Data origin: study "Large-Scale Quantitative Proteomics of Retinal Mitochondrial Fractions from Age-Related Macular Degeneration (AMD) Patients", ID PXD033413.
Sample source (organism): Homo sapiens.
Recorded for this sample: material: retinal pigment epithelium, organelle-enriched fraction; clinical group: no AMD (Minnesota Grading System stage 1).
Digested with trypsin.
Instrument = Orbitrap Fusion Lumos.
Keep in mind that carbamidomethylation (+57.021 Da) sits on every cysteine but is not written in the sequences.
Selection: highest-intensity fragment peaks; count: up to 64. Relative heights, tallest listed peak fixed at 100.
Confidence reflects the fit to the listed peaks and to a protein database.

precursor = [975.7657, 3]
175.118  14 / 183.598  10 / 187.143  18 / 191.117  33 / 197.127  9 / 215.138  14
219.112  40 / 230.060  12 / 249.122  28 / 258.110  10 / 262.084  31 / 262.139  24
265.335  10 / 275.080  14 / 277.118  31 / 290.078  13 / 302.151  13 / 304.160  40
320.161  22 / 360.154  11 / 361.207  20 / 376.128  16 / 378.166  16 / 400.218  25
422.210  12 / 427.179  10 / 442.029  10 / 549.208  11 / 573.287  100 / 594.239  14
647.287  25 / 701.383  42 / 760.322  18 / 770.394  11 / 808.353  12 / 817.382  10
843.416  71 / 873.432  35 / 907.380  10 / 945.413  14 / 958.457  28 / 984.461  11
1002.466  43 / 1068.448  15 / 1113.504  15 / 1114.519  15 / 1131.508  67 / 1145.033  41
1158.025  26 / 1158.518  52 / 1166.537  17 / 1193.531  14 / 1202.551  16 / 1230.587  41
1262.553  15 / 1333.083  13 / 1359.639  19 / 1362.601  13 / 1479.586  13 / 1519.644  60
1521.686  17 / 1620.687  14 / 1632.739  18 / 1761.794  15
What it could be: {"FATCNPSTR(cit)EQICEVEEGDKPDVDK": "98%"}
Modified residues: citrullination on R9
Mass error: -1.8 ppm
Matched intensity: 59%
Source protein: Retinaldehyde dehydrogenase 3 (ALDH1A3, P47895)
Residues: 49-73
Organism: Homo sapiens
Fragment matches:
  191.117 a2+
  219.112 b2+
  258.110 int EQ
  262.084 int TC
  262.139 y2+
  275.080 int CN
  290.078 int CE
  302.151 b3-H2O+
  320.161 b3+
  361.207 y3+
  376.128 int TCN
  427.179 int PDVD
  573.287 y5+
  594.239 b5+
  647.287 b11++
  701.383 y6+
  760.322 y13++
  808.353 y14-NH3++
  873.432 y8+
  945.413 y16++
  984.461 y9-H2O+
  1002.466 y9+
  1113.504 y10-H2O+
  1131.508 y10+
  1158.025 y20-NH3++
  1158.518 y20-NH3++ isotope
  1166.537 y20++
  1230.587 y11+
  1359.639 y12+
  1519.644 y13+
  1632.739 y14+